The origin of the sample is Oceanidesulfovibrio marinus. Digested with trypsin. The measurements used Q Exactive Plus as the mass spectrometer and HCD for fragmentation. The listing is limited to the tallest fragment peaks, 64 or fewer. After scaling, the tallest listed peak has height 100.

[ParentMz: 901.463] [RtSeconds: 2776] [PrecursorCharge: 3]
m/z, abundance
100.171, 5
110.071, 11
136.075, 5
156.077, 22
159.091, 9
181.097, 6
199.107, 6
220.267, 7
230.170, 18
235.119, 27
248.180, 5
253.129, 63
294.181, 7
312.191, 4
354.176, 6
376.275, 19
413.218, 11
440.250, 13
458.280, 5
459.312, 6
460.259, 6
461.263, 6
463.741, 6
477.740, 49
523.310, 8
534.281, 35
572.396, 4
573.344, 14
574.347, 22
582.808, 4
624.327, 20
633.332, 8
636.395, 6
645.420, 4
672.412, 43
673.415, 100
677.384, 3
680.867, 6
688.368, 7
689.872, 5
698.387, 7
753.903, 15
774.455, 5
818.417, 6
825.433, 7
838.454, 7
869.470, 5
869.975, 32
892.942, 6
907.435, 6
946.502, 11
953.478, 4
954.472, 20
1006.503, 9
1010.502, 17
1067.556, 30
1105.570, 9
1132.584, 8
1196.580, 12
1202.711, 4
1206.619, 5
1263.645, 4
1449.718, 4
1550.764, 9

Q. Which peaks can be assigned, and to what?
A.
376.275	y1 +K[TMT6plex]
523.310	y2 +M[Oxidation]
636.395	y3 +I
838.454	y5 +SD
953.478	y6 +D
1010.502	y7 +G
1196.580	y8 +W
818.417	y12++
458.280	b2 +[TMT6plex]-ID
688.368	b4 +TE
825.433	b5 +H
413.218	b5++
954.472	b6 +E
477.740	b6++
1067.556	b7 +L
534.281	b7++
582.808	b8++ +P
633.332	b9++ +T
689.872	b10++ +L
753.903	b11++ +Q
459.312	y2-CH4SO
572.396	y3-CH4SO
774.455	y5-CH4SO
946.502	y7-CH4SO
1132.584	y8-CH4SO
624.327	b9-H2O++
680.867	b10-H2O++
294.181	int LPT-H2O
312.191	int LPT
440.250	int PTLQ
110.071	immonium H
159.091	immonium W
230.170	whole tag

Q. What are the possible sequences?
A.
#1 [TMT6plex]-IDTEHELPTLQWGDSDIM[Oxidation]K[TMT6plex] [99%]

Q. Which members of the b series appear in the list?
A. b2, b4, b5, b6, b7, b8, b9, b10 and b11.

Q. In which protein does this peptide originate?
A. Probable periplasmic serine endoprotease DegP-like (DQK91_06545, A0A6P1ZJX4), residues 166 to 184 (shared; other genes: 1).

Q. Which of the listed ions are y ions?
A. y1, y2, y3, y5, y6, y7, y8 and y12.